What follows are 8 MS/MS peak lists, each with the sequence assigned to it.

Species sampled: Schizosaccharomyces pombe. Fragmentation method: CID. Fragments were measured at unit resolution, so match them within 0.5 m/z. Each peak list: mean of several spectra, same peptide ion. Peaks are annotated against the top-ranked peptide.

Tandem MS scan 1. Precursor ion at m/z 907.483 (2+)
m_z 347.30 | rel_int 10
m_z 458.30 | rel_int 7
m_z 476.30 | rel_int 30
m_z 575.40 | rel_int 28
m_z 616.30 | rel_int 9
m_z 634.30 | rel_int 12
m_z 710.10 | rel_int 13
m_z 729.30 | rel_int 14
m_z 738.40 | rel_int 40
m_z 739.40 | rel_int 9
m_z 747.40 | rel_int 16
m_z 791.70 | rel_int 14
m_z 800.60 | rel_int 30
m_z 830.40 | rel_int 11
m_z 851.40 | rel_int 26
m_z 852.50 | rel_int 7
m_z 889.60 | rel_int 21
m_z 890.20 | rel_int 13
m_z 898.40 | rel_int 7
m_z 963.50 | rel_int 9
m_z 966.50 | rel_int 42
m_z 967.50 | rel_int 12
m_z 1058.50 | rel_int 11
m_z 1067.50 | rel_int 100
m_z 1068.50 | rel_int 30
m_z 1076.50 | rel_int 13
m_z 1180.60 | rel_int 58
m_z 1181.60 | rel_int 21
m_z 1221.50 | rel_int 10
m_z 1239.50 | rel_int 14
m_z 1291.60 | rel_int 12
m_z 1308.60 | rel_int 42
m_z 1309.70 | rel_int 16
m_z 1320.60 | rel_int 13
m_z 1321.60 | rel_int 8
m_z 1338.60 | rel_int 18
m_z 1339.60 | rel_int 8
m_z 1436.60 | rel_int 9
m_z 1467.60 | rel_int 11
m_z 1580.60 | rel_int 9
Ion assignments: 347.30 [y_3], 458.30 [y_4-H2O], 476.30 [y_4], 575.40 [y_5], 616.30 [b_5-H2O], 634.30 [b_5], 729.30 [b_6-H2O], 738.40 [y_6], 739.40 [y_6 iso1], 747.40 [b_6], 800.60 [y_13++], 830.40 [b_7-H2O], 851.40 [y_7], 852.50 [y_7 iso1], 898.40 [parent-H2O++], 963.50 [b_8], 966.50 [y_8], 967.50 [y_8 iso1], 1058.50 [b_9-H2O], 1067.50 [y_9], 1068.50 [y_9 iso1], 1076.50 [b_9], 1180.60 [y_10], 1181.60 [y_10 iso1], 1221.50 [b_10-H2O], 1239.50 [b_10], 1291.60 [y_11-NH3], 1308.60 [y_11], 1309.70 [y_11 iso1], 1320.60 [b_11-H2O], 1338.60 [b_11], 1339.60 [b_11 iso1], 1436.60 [y_12], 1467.60 [b_12]
Likeliest peptide: LTYQQLTDLYVELSK
Estimated probability: 99%

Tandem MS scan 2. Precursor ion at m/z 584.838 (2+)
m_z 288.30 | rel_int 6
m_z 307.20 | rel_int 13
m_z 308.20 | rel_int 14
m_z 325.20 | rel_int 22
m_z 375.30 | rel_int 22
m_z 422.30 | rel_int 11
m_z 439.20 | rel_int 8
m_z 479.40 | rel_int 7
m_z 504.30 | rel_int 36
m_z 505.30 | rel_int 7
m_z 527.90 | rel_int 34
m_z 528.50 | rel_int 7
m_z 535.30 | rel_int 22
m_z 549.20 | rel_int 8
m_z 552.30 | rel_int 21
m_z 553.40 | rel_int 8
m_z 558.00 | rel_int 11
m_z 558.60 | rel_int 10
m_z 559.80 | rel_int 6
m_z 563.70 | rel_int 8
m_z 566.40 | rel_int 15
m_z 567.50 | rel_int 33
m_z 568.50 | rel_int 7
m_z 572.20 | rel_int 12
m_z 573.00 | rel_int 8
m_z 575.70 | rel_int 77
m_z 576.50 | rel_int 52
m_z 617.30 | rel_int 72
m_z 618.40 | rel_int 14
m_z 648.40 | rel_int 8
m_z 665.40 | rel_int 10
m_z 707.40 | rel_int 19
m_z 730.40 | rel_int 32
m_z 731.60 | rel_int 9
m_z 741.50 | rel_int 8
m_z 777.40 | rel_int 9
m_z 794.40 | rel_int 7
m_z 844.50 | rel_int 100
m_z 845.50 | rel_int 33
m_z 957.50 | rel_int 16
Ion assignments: 288.30 [y_2], 307.20 [b_3-H2O], 308.20 [b_3-NH3], 325.20 [b_3], 375.30 [y_3], 422.30 [b_4-NH3], 439.20 [b_4], 479.40 [y_8++], 504.30 [y_4], 505.30 [y_4 iso1], 527.90 [y_9++], 535.30 [b_5-NH3], 552.30 [b_5], 553.40 [b_5 iso1], 575.70 [parent-H2O++], 617.30 [y_5], 618.40 [y_5 iso1], 648.40 [b_6-NH3], 665.40 [b_6], 730.40 [y_6], 731.60 [y_6 iso1], 777.40 [b_7-NH3], 794.40 [b_7], 844.50 [y_7], 845.50 [y_7 iso1], 957.50 [y_8]
Likeliest peptide: NPINIIESLR
Estimated probability: 99%

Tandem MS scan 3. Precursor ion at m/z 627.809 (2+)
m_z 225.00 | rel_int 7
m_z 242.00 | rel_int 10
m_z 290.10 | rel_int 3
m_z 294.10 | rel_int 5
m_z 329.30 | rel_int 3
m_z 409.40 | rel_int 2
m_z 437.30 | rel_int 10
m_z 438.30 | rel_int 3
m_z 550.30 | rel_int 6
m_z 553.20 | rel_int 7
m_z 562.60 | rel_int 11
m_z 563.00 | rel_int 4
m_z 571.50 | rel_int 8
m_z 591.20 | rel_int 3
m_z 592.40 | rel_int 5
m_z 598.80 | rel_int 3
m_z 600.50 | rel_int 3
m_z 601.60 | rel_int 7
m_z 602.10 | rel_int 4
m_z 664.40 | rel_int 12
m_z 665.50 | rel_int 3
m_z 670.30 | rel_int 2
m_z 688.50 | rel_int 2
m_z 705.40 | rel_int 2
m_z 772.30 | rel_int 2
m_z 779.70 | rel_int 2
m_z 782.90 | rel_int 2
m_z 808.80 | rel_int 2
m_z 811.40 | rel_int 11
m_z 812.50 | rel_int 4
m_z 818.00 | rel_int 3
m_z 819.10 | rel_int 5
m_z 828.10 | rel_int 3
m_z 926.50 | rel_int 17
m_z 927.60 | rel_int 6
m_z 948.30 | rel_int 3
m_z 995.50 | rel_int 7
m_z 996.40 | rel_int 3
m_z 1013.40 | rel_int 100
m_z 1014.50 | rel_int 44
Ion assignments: 225.00 [b_2-NH3], 242.00 [b_2], 290.10 [y_2], 329.30 [b_3], 437.30 [y_3], 438.30 [y_3 iso1], 550.30 [y_4], 562.60 [y_9-H2O++], 571.50 [y_9++], 591.20 [b_5], 664.40 [y_5], 665.50 [y_5 iso1], 705.40 [b_6], 811.40 [y_6], 812.50 [y_6 iso1], 926.50 [y_7], 927.60 [y_7 iso1], 948.30 [b_8-NH3], 995.50 [y_8-H2O], 1013.40 [y_8], 1014.50 [y_8 iso1]
Likeliest peptide: IQSDFNLFDR
Estimated probability: 99%

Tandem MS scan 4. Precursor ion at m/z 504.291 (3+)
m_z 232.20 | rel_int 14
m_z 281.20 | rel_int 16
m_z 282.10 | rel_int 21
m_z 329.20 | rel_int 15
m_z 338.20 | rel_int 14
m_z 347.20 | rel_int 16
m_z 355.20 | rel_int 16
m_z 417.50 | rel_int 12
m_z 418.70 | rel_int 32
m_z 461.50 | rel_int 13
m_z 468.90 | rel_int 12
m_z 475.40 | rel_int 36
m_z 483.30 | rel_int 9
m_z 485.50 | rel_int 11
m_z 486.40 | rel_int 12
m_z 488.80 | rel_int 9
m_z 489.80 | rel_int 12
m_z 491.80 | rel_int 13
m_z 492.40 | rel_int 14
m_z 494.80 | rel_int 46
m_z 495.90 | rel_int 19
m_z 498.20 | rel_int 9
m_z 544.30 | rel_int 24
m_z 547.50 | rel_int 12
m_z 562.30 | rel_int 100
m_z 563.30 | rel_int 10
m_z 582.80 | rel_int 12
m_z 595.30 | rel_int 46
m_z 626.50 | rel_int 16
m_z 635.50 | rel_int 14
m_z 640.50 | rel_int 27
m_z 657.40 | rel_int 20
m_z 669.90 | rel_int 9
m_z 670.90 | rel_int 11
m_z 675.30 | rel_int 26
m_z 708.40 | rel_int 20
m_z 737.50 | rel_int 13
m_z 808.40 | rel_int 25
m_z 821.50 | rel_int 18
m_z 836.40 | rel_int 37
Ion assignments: 232.20 [y_2], 329.20 [y_3-H2O or y_7-H2O++], 338.20 [y_7++], 347.20 [y_3], 418.70 [b_8++], 475.40 [b_9++], 494.80 [b_10-H2O++], 544.30 [y_6-H2O], 547.50 [b_11++], 562.30 [y_6], 563.30 [y_6 iso1], 582.80 [b_12++], 635.50 [y_13++], 640.50 [b_13++], 675.30 [y_7], 737.50 [b_7], 836.40 [b_8]
Likeliest peptide: LKPADVLVIGSADGR
Estimated probability: 99%

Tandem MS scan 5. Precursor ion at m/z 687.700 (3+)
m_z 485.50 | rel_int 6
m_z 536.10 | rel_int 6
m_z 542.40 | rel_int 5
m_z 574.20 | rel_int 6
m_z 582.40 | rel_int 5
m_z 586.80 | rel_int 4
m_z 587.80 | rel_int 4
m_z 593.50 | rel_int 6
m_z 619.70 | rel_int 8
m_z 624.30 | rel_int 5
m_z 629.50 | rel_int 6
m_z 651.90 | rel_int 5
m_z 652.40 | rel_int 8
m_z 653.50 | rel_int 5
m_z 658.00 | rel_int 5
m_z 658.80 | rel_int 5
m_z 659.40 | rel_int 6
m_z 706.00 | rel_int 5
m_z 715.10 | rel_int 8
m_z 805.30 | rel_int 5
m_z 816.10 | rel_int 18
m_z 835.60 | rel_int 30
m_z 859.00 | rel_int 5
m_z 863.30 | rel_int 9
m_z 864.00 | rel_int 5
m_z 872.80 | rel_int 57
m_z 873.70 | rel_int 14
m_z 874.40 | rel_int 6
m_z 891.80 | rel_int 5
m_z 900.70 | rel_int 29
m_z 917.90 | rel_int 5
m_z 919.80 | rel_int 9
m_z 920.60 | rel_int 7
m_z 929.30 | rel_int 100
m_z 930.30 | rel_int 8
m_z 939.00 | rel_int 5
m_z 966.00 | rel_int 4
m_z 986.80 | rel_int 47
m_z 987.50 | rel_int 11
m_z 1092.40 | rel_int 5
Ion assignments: 593.50 [b_11++], 715.10 [b_14++], 805.30 [y_8], 816.10 [b_16++], 872.80 [b_17++], 900.70 [y_18++], 929.30 [b_18++], 986.80 [b_19++], 1092.40 [y_11]
Likeliest peptide: LFRVGVLAITDAGDSDILDA
Estimated probability: 99%

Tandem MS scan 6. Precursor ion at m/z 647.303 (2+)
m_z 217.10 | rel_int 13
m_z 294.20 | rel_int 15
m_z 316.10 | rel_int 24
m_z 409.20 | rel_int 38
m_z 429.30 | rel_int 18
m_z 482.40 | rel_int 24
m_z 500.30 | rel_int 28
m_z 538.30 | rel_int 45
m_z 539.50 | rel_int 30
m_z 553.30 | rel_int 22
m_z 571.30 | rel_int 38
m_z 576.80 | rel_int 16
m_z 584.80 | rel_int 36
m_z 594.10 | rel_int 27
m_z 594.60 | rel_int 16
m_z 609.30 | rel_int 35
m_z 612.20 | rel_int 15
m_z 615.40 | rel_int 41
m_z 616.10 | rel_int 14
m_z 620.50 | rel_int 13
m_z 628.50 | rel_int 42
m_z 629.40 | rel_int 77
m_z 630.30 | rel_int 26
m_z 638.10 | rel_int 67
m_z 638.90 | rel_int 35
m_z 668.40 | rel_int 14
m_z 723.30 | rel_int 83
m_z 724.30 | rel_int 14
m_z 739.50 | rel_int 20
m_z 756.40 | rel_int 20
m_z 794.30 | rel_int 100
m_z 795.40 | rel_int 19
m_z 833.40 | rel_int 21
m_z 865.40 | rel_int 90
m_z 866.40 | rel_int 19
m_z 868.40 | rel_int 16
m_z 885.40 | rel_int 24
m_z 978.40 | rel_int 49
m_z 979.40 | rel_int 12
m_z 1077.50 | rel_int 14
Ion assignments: 217.10 [b_2], 294.20 [y_2], 316.10 [b_3], 409.20 [y_3], 429.30 [b_4], 482.40 [b_5-H2O], 500.30 [b_5], 538.30 [y_4], 553.30 [b_6-H2O], 571.30 [b_6], 609.30 [y_5], 638.10 [parent-H2O++], 668.40 [b_7-NH3], 723.30 [y_6], 724.30 [y_6 iso1], 756.40 [b_8], 794.30 [y_7], 795.40 [y_7 iso1], 865.40 [y_8], 866.40 [y_8 iso1], 868.40 [b_9-NH3], 885.40 [b_9], 978.40 [y_9], 979.40 [y_9 iso1], 1077.50 [y_10]
Likeliest peptide: SEVLAANAEDM[Oxidation]K
Estimated probability: 99%

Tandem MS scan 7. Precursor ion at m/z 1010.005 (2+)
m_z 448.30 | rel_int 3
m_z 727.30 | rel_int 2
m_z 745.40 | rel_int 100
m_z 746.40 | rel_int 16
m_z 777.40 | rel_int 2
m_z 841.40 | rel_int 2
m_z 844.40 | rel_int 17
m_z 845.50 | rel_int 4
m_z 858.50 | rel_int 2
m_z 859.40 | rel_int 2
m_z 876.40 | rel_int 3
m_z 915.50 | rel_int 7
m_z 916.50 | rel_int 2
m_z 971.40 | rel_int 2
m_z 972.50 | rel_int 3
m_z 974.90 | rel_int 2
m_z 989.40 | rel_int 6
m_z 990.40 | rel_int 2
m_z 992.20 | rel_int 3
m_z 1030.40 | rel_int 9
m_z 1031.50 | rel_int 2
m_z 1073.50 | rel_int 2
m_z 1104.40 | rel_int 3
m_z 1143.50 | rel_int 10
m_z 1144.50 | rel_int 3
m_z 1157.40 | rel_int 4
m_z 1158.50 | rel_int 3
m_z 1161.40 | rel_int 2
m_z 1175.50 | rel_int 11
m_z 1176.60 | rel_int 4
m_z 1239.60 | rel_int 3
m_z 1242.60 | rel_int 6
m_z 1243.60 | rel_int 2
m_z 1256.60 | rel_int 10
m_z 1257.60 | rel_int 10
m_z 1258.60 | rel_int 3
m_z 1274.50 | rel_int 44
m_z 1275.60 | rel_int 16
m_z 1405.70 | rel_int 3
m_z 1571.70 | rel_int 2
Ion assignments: 448.30 [y_4], 727.30 [y_7-H2O], 745.40 [y_7], 746.40 [y_7 iso1], 777.40 [b_7], 844.40 [y_8], 845.50 [y_8 iso1], 858.50 [b_8-H2O], 859.40 [b_8-NH3], 876.40 [b_8], 915.50 [y_9], 916.50 [y_9 iso1], 971.40 [b_9-H2O], 972.50 [b_9-NH3], 989.40 [b_9], 990.40 [b_9 iso1], 1030.40 [y_10], 1031.50 [y_10 iso1], 1104.40 [b_10], 1143.50 [y_11], 1144.50 [y_11 iso1], 1157.40 [b_11-H2O], 1175.50 [b_11], 1176.60 [b_11 iso1], 1242.60 [y_12], 1243.60 [y_12 iso1], 1256.60 [b_12-H2O], 1274.50 [b_12], 1275.60 [b_12 iso1], 1405.70 [y_13], 1571.70 [b_15]
Likeliest peptide: SNAIDLYVLDAVPAEGSER
Estimated probability: 90%

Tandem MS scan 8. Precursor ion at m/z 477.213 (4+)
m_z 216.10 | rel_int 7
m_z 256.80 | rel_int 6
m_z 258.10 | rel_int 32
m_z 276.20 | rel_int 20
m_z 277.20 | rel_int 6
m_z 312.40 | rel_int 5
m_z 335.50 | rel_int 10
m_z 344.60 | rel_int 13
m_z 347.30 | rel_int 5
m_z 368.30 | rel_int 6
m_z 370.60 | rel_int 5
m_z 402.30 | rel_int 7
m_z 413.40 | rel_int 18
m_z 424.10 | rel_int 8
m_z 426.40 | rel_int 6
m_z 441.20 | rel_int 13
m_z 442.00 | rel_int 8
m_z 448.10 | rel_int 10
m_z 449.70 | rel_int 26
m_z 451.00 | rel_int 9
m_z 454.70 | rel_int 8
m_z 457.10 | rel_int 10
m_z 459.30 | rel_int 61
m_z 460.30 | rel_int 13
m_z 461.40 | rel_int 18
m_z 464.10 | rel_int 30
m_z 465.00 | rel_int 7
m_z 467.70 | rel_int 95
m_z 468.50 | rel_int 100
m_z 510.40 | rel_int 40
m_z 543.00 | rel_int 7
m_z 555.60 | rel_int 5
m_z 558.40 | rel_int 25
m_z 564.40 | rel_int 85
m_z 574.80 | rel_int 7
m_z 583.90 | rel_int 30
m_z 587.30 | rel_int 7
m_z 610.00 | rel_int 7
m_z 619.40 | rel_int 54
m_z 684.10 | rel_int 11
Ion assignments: 216.10 [b_2], 335.50 [b_6++], 402.30 [y_6++], 441.20 [b_4], 510.40 [y_8++], 564.40 [y_14+++], 583.90 [y_9++], 610.00 [b_11++], 619.40 [y_10++], 684.10 [y_11++]
Likeliest peptide: SQKPVEAM[Oxidation]SEDEQM[Oxidation]HK
Estimated probability: 99%